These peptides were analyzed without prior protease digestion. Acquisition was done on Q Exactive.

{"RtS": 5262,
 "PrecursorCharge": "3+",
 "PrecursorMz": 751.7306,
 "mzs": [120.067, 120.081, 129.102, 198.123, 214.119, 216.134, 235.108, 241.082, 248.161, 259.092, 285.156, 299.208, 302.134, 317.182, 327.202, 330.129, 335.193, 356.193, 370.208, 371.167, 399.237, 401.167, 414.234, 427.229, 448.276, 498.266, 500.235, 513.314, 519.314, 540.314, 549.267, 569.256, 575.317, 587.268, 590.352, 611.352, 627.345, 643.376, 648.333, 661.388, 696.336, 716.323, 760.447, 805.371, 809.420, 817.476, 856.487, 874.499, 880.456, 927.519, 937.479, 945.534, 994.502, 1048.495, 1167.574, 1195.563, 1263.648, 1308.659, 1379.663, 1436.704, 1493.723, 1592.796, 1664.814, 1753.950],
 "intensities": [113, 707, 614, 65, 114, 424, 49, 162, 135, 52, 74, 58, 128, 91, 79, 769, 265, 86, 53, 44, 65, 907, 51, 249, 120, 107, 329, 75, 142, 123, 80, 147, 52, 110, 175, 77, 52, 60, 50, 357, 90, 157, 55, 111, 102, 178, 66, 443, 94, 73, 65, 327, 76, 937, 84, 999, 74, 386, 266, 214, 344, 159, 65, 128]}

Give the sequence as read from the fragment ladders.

The precursor's neutral mass is 2252.170 Da, given m/z 751.7306 and charge 3+.

y series (read from the C-terminus; start 19.018, water plus a proton):
y1 120.067: +101.049 = T
y2 248.161: +128.094 = K
y3 335.193: +87.032 = S
y4 448.276: +113.083 = L/I
y5 519.314: +71.038 = A
y6 590.352: +71.038 = A
y7 661.388: +71.036 = A
y 817.476: +156.088 = maybe R, or G + V; order not shown
y 874.499: +57.023 = G
y 945.534: +71.035 = A
y 1753.950: +808.416 = unidentified residues
Last y ion to MH+: 499.23 = unidentified residues

Reading the b ions from the N-terminus, with a proton (1.007) as the start:
b2 259.092: +258.085 = a mass that would fit E + E
b3 330.129: +71.037 = A
b4 401.167: +71.038 = A
b5 500.235: +99.068 = V
b6 587.268: +87.033 = S
b8 805.371: +218.103 = maybe A + F; order not shown
b10 1048.495: +243.124 = maybe D + K, or R + S; order not shown
b11 1195.563: +147.068 = F
b12 1308.659: +113.096 = L/I
b 1436.704: +128.045 = maybe Q, or A + G; order not shown
b 1493.723: +57.019 = G
b 1592.796: +99.073 = V

So far the sequence reads <258.085>AAVS<218.103><243.124>FLAGGVAAALSKT, with masses in place of the unread parts. L stands for leucine or isoleucine, which have the same mass.

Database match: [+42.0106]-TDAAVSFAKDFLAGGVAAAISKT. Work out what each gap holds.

Gap 258.085 -> [+42.0106]-TD (258.085)
Gap 218.103 -> FA (218.106)
Gap 243.124 -> KD (243.122)
Peptide mass: 2252.169 Da (calculated).

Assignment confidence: high
Annotation:
m/z 1195.563: b11
m/z 1048.495: b10
m/z 401.167: b4
m/z 330.129: b3
m/z 120.081: immonium F
m/z 874.499: y10
m/z 216.134: int. SK
m/z 1308.659: b12
m/z 661.388: y7
m/z 1493.723: b15
m/z 500.235: b5
m/z 945.534: y11
m/z 335.193: y3
m/z 1436.704: b14
m/z 817.476: y9
m/z 590.352: y6
m/z 241.082: b2-H2O
m/z 1592.796: b16
m/z 716.323: b7-H2O
m/z 569.256: b6-H2O
m/z 519.314: y5
m/z 248.161: y2
m/z 302.134: a3
m/z 1753.950: y18
m/z 448.276: y4
m/z 214.119: int. GGV
m/z 120.067: y1
m/z 805.371: b8
m/z 587.268: b6
m/z 317.182: y3-H2O
m/z 1167.574: a11
m/z 327.202: int. AAAI
m/z 994.502: b21-H2O(2+)
m/z 285.156: int. AGGV
m/z 927.519: y11-H2O
m/z 856.487: y10-H2O
m/z 198.123: int. SK-H2O
m/z 643.376: y7-H2O
m/z 259.092: b2
m/z 235.108: int. SF